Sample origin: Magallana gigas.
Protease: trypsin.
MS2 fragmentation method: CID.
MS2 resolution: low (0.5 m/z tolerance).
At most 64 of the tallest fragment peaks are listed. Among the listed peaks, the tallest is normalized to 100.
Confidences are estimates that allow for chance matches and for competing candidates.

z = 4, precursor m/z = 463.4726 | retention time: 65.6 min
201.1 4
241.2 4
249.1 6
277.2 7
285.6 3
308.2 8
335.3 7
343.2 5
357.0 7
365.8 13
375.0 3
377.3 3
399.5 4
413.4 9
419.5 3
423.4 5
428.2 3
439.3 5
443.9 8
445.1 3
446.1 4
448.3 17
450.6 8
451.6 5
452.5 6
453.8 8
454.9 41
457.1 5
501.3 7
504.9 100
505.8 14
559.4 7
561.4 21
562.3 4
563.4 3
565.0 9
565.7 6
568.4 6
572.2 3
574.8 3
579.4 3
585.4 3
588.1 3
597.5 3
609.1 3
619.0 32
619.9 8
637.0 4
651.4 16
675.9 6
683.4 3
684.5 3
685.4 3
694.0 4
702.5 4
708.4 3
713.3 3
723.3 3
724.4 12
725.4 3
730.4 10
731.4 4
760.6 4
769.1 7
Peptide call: (cam)-TREGNDLYHEMITSK [favoured, 75%]
Measured neutral mass: 1849.861 Da
Matched peaks:
b6^2: 365.8
b7-18^2: 413.4
y4: 448.3
b4: 501.3
y8^2: 504.9
y9^2 or y5-18: 561.4
y14^3: 565.0
y5: 579.4
y10^2: 619.0
y6: 708.4
b6-17: 713.3
b6: 730.4
b6 isotope: 731.4